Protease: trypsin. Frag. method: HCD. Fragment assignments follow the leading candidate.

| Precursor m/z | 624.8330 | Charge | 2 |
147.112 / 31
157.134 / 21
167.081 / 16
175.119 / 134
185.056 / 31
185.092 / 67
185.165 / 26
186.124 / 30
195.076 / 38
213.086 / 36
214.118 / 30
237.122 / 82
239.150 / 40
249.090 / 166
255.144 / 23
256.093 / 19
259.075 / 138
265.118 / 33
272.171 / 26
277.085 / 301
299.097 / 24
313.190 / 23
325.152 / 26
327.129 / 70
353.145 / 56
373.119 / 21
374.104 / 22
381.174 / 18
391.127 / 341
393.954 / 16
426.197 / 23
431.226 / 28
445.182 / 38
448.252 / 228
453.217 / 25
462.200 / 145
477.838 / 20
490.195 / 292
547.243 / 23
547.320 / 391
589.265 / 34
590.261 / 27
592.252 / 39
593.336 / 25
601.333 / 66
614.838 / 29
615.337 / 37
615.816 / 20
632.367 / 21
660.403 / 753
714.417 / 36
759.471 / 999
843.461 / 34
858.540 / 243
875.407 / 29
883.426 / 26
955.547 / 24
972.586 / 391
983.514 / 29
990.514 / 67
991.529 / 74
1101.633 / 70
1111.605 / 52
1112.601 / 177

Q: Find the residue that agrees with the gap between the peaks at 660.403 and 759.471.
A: The peaks are 99.068 apart, matching valine (V) with residue mass 99.068.

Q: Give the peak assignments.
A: 175.12: y1 | 448.25: y4 | 547.32: y5 | 660.40: y6 | 759.47: y7 | 858.54: y8 | 972.59: y9 | 1101.63: y10 | 277.09: b2 | 391.13: b3 | 490.20: b4 | 589.27: b5 | 431.23: y4-NH3 | 955.55: y9-NH3 | 213.09: b2-CH4SO | 259.08: b2-H2O | 327.13: b3-CH4SO | 373.12: b3-H2O | 374.10: b3-NH3 | 426.20: b4-CH4SO | 249.09: a2 | 462.20: a4 | 186.12: int. NV-CO | 214.12: int. NV | 313.19: int. NVV

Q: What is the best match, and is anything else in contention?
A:
1) M(ox)ENVVIVSSVR (prob. 0.99)

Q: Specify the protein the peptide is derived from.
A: Acetyl-CoA acetyltransferase (AZI87_11540, A0A162G7H5, Bdellovibrio bacteriovorus), residues 1 to 11 (other genes whose proteins hold it: 3).

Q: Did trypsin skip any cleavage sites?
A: No.